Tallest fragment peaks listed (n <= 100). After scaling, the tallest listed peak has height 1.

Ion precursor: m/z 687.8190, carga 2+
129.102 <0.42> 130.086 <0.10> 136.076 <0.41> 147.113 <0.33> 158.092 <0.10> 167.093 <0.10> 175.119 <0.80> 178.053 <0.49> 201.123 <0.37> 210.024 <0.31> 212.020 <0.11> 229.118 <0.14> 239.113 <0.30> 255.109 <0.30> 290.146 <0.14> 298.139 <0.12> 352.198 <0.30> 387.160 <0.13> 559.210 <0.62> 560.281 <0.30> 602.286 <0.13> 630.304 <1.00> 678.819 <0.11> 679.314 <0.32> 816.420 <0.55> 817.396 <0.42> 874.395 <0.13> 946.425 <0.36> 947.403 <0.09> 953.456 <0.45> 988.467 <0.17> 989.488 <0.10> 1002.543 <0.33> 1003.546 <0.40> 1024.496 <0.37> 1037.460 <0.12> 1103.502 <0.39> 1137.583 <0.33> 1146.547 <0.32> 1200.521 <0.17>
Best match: DRDGN(deam)TLTYYR
Assignment confidence: very high
Modified residues: deamidation on N5
Molecular formula: C58H87N17O22
Monoisotopic mass: 1373.6212 Da
Mass error: +1.7 ppm
Explained intensity: 45%
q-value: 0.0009
Source protein: Complement component C9 (C9, P02748)
Position in protein: 184-194
Neutral mass: 1373.623 Da
Order not fixed by the main ion series: G4-N5, T6-L7
Marked peaks: 136.08 = immonium Y | 158.09 = y1-17 | 175.12 = y1 | 255.11 = b2-17 | 387.16 = b3 | 559.21 = b5 | 602.29 = y4 | 630.30 = y10^2+ | 678.82 = p-18^2+ | 679.31 = p-17^2+ | 816.42 = y6 | 874.40 = b8 | 988.47 = y8 | 1037.46 = b9 | 1103.50 = y9 | 1200.52 = b10

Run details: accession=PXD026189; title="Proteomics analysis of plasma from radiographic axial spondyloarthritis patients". The specimen is from Homo sapiens. Plasma depleted of six abundant proteins (Hu6 affinity cartridge), short SDS-PAGE migration, single band excised, trypsin digestion, label-free LC-MS/MS on Q Exactive HF. Recorded for this sample: material: depleted plasma; time: baseline; treatment: none (pre-treatment); clinical group: axial spondyloarthritis, responder. Enzymatic digestion was performed using trypsin. MS/MS acquired on Q Exactive HF.